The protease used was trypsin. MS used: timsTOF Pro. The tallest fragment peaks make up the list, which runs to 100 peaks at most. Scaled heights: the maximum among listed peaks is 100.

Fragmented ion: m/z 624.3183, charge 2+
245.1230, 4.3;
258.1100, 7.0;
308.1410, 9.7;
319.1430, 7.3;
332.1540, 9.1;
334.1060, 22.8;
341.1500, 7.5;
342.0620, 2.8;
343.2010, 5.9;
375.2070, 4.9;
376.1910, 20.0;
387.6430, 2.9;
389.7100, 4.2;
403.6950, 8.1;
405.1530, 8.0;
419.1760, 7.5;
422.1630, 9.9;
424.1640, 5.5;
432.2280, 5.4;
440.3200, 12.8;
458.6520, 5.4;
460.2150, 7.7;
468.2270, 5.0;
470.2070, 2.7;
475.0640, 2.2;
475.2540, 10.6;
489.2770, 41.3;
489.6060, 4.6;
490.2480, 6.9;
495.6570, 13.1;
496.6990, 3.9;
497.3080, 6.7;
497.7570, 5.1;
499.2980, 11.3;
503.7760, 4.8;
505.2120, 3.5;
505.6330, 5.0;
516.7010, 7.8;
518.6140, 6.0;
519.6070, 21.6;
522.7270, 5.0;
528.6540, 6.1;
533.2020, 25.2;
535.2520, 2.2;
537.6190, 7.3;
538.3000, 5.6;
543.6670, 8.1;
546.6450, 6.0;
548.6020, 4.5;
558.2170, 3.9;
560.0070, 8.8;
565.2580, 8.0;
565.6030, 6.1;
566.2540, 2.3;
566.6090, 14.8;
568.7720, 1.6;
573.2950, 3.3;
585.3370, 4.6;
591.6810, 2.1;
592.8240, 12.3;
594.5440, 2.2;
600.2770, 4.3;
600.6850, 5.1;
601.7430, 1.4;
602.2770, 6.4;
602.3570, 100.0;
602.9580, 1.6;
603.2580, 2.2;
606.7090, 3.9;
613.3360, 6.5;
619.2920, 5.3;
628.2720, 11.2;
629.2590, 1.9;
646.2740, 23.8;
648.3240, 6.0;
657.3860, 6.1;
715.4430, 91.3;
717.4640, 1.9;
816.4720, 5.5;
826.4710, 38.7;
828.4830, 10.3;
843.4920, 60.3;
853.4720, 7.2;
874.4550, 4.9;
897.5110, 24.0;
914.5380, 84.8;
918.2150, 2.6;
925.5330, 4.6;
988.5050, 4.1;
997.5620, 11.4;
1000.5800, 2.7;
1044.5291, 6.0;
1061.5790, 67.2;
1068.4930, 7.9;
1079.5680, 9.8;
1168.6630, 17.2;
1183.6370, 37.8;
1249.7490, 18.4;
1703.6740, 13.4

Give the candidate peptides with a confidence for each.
{"DAM(+15.99)AQILINSR": "99%"}

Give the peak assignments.
376.1910 [y3], 489.2770 [y4], 602.3570 [y5], 715.4430 [y6], 843.4920 [y7], 914.5380 [y8], 1061.5790 [y9], 334.1060 [b3], 533.2020 [b5], 646.2740 [b6], 245.1230 [y2-NH3], 585.3370 [y5-NH3], 826.4710 [y7-NH3], 897.5110 [y8-NH3], 628.2720 [b6-H2O], 629.2590 [b6-NH3]

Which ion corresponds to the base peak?
m/z 602.3570, ion y5, the last 5 residues (LINSR), charge 1+.

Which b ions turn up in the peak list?
b3, b5 and b6.